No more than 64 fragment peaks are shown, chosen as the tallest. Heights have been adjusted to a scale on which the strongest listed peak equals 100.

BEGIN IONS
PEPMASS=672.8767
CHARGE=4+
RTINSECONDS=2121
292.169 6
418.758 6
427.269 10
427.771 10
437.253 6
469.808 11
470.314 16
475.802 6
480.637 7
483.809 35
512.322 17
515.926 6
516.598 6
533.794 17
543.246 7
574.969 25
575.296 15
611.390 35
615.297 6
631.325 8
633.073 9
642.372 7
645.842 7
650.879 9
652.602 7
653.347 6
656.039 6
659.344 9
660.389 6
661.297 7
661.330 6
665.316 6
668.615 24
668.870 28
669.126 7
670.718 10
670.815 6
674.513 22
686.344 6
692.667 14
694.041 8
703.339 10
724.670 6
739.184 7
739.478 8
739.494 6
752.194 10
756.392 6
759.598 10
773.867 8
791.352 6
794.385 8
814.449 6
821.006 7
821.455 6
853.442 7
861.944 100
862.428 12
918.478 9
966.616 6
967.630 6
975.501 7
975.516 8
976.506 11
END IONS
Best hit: (+42.01)-SRLIVKNLPNGMKEERFRQLFA
Probability correct: 90%
Alternative assignments: none close
Molecular formula: C120H198N36O32S; Calculated mass: 2687.4694 Da; Precursor error: +3.1 ppm; Backbone bonds with an ion: 7 of 21; Source protein: Probable RNA-binding protein 19 (Rbm19, Q8R3C6); Residues: 2-23; Observed mass: 2687.478 Da; Residues whose order the peaks leave open: S1-I4, P9-N10, G11-E14, E15-A22
Peaks accounted for:
b7-17^2+: 418.758
b7^2+: 427.269
b7^2+ M+1: 427.771
b8^2+: 483.809
b4: 512.322
y8^2+: 533.794
y14^3+: 574.969
b5: 611.390
y10-18^2+: 653.347
precursor-17^4+: 668.615
precursor-17^4+ M+1: 668.870
precursor-17^4+ M+2: 669.126
b6: 739.478
y12^2+: 756.392
y14-17^2+: 853.442
y14^2+: 861.944
y15^2+: 918.478
b8: 966.616
y16^2+: 975.501

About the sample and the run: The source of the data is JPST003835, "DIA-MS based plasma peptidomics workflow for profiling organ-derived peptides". Species sampled: Mus musculus. Conditions of this sample: material: liver; extract: endogenous peptide extract. The peptides went into the measurement without being digested by a protease. The instrument was timsTOF HT.